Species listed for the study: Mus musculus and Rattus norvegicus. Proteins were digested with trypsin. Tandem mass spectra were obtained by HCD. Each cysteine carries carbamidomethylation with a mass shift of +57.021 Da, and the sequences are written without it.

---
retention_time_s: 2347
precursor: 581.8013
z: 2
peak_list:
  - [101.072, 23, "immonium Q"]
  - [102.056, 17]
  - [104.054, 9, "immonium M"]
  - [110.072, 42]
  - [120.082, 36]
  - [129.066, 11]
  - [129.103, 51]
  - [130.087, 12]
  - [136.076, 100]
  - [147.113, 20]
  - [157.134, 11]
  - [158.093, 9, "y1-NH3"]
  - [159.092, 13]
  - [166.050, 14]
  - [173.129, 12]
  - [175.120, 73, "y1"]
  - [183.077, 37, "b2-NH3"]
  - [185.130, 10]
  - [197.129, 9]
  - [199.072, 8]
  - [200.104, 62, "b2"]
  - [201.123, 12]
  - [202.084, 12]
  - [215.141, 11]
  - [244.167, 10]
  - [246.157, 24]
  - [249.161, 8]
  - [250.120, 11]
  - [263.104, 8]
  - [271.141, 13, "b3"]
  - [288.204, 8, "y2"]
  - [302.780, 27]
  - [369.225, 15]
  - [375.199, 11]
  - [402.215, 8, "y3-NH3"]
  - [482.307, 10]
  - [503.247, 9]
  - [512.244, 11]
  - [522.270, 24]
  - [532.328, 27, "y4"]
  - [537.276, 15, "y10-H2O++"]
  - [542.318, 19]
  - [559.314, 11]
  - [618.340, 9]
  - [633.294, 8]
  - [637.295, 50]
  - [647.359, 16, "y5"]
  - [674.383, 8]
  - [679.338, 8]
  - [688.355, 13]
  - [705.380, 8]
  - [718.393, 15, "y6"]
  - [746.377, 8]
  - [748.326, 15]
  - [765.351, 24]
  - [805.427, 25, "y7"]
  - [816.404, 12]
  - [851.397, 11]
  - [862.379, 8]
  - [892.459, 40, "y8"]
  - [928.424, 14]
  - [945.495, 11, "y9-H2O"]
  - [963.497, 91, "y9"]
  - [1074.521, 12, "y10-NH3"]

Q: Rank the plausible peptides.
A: AQASSADLMIR (confidence 99%)
Further peaks fit a co-eluting peptide: KSLTEEQYQDFEAR, charge 3, m/z 581.95; its peaks: 246.157 -> y2, 375.199 -> y3, 522.270 -> y4, 559.314 -> b5, 637.295 -> y5, 688.355 -> b6, 765.351 -> y6, 928.424 -> y7